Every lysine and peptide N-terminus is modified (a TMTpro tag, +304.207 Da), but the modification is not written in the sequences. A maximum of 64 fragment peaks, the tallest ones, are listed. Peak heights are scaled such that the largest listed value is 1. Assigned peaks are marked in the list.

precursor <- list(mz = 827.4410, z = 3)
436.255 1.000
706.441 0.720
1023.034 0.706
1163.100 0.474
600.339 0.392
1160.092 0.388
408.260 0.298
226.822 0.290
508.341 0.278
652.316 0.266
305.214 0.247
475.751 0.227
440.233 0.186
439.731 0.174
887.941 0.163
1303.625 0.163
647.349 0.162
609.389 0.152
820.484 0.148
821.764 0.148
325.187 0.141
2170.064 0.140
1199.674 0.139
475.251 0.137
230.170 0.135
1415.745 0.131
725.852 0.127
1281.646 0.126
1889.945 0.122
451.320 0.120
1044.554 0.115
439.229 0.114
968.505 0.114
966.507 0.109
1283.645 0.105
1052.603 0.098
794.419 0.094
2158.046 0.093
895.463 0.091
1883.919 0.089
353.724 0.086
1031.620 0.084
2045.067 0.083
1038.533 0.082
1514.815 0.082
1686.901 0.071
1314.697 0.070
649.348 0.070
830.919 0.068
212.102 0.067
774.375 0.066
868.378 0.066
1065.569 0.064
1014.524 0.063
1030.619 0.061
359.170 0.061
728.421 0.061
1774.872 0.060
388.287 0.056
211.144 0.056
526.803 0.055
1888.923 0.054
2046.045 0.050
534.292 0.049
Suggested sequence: not identified

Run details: Protease for the digest: trypsin. Which instrument? Orbitrap Fusion Lumos.